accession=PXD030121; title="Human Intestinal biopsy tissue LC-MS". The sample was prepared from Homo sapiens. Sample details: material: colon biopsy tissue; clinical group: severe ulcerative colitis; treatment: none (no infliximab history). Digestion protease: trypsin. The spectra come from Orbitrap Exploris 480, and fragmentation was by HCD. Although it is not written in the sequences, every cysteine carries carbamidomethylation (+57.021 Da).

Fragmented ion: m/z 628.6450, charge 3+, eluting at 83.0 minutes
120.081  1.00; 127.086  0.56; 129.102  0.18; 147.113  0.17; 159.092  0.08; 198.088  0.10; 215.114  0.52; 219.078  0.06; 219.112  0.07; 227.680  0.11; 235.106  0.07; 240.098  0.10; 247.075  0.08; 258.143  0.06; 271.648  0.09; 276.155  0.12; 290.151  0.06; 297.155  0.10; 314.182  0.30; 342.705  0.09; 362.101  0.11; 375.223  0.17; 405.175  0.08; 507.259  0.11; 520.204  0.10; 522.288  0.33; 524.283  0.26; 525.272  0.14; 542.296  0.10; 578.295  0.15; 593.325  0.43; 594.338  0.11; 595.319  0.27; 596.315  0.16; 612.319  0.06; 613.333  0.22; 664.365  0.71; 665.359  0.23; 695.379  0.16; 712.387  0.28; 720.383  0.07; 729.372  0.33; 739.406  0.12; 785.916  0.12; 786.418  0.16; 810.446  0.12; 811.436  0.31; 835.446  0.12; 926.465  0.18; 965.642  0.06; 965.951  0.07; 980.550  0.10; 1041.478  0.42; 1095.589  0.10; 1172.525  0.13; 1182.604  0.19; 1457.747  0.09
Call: EQLK(carb)AVMDDFAAFVEK (confidence 90%)
Modifications: carbamylation on K4
Elemental formula: C84H130N20O27S
Mass error: -0.2 ppm
Bonds covered: 12 of 15
Protein match: Albumin (ALB, P02768)
Position in protein: 566-581
Species: Homo sapiens
Order taken from the database: E1-K4
Explained peaks:
120.081: F immonium
129.102: y1-H2O
147.113: y1
219.078: internal MD-CO
219.112: internal FA
240.098: b2-H2O
247.075: internal MD
258.143: y2-H2O
271.648: b4++
276.155: y2
290.151: internal FAA
362.101: internal MDD
375.223: y3
405.175: internal DFAA
522.288: y4
524.283: b4-H2O
525.272: b4-NH3
542.296: b4
593.325: y5
595.319: b5-H2O
596.315: b5-NH3
613.333: b5
664.365: y6
695.379: b6-NH3
712.387: b6
811.436: y7
926.465: y8
1041.478: y9
1172.525: y10